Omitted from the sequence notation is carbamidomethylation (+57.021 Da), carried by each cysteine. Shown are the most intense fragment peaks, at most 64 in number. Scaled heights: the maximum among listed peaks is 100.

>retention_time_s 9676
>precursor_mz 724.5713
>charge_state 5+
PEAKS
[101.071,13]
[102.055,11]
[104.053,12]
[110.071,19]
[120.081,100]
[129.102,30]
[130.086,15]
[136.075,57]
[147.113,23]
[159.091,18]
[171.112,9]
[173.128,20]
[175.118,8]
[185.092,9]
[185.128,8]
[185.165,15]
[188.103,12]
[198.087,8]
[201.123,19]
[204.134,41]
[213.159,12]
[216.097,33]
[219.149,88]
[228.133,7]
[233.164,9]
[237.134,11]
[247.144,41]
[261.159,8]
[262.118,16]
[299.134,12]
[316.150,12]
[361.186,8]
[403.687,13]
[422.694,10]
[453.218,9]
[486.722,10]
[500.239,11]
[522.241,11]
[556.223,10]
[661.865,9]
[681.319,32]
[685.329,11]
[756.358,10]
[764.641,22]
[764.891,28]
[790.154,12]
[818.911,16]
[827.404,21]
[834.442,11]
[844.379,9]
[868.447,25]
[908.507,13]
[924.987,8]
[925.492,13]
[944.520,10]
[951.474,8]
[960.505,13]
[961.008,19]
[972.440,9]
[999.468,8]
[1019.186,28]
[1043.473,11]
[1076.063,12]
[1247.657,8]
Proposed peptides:
1. VFNTTPDDLDLHVIYDVSHNIAKVEQHVVDGK picked at isotope +1, probability 0.90
Molecular formula: C161H249N43O52; Calculated mass: 3616.8162 Da; Bonds covered: 7 of 31; From protein: RNA-splicing ligase RtcB homolog (RTCB, Q9Y3I0); Location: 335-366; Order not shown by the fragments: V1-F2, P6-V13, I14-A22, K23-D30
Peak identities: Q immonium 101.071; E immonium 102.055; H immonium 110.071; F immonium 120.081; y1-H2O 129.102; y1-NH3 130.086; Y immonium 136.075; y1 147.113; int IA 185.128; int VI-CO 185.165; int NT-CO 188.103; int NT-H2O 198.087; y2 204.134; int VI 213.159; int NT 216.097; a2 219.149; int NI 228.133; int HV 237.134; b2 247.144; int FN 262.118; b3 361.186; int PDDLD 556.223; b22+++ 827.404; y27+++ 1019.186; y19++ 1076.063

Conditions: Organism(s): Homo sapiens. Experimental condition: method: strong cation exchange fractionation; extract: strong cation exchange peptide fraction; fraction: SCX fraction X. The proteins underwent trypsin digestion. Fragmentation mode: HCD.